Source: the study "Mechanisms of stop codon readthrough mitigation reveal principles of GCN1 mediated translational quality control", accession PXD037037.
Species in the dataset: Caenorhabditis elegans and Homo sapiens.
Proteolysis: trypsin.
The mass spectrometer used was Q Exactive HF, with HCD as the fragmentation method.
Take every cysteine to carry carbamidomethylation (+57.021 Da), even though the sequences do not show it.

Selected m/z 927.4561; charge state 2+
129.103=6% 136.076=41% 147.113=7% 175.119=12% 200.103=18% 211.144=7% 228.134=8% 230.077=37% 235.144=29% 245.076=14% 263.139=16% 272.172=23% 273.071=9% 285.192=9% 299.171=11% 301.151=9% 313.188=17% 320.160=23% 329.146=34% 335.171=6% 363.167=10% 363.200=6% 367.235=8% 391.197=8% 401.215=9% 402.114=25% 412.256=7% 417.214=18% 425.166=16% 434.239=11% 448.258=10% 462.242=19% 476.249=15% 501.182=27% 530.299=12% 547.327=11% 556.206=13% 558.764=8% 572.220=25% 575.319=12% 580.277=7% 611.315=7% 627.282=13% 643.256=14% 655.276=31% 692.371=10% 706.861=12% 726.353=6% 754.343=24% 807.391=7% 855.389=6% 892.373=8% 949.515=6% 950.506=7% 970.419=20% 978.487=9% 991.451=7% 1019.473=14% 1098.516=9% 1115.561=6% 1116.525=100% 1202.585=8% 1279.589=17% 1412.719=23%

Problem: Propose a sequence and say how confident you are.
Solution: YVGAALYPPDDMVVTDK
Confidence: near certain

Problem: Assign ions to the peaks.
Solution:
129.103 y1-H2O
136.076 immonium Y
147.113 y1
200.103 internal GAA
228.134 internal VGA
235.144 a2
263.139 b2
299.171 internal VGAA
313.188 internal GAAL
320.160 b3
363.200 a4
391.197 b4
425.166 internal PPDD
547.327 a6
556.206 internal PPDDM
558.764 y10++
575.319 b6
655.276 internal PPDDMV
692.371 y6
807.391 y7
1019.473 y9
1098.516 y10-H2O
1116.525 y10
1279.589 y11

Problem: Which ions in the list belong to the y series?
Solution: y1, y6, y7, y9, y10 and y11.

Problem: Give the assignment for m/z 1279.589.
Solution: m/z 1279.589 corresponds to y11, i.e. the last 11 residues (YPPDDMVVTDK), charge 1+.

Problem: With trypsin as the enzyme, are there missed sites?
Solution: Missed sites: 0.

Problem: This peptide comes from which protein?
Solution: NADH dehydrogenase [ubiquinone] 1 alpha subcomplex assembly factor 3 (nuaf-3, Q93931, Caenorhabditis elegans), residues 177 to 193.